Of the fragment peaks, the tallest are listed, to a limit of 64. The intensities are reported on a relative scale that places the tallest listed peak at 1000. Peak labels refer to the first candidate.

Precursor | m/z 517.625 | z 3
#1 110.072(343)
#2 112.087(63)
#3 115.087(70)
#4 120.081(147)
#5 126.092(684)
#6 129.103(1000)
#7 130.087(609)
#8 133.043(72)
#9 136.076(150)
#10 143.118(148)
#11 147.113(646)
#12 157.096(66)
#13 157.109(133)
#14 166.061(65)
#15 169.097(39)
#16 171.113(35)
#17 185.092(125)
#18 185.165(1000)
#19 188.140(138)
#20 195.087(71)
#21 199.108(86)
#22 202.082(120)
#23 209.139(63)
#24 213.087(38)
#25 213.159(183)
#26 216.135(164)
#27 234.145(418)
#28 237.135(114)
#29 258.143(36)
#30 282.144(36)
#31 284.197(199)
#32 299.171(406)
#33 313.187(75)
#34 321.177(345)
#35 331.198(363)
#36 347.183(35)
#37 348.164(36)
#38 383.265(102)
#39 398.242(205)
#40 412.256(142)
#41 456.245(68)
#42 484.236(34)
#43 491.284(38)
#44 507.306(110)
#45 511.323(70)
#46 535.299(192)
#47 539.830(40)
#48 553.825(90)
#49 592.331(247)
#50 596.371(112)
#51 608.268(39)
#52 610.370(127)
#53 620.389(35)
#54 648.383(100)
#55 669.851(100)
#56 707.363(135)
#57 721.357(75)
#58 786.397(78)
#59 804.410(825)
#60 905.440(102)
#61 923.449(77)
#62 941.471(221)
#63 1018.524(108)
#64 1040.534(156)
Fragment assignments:
- 147.113: y1 +K
- 234.145: y2 +S
- 321.177: y3 +S
- 491.284: y5 +GI
- 592.331: y6 +T
- 707.363: y7 +D
- 804.410: y8 +P
- 941.471: y9 +H
- 1040.534: y10 +V
- 383.265: b3 +[Acetyl]-VLK
- 511.323: b4 +Q
- 129.103: y1-H2O
- 130.087: y1-NH3
- 216.135: y2-H2O
- 786.397: y8-H2O
- 258.143: int GIS
- 110.072: immonium H
Top hit: [Acetyl]-VLKQVHPDTGISSK (confidence 95%)
PTMs: acetylation on the N-terminus | Calculated monoisotopic mass: 1549.8464 Da | Share of listed intensity explained: 45% | Backbone bonds with an ion: 10 of 13

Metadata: Species of origin: Homo sapiens. Sample conditions: material: cell line; strain: CAOV3. Digestion protease: trypsin. Spectra were acquired by HCD fragmentation.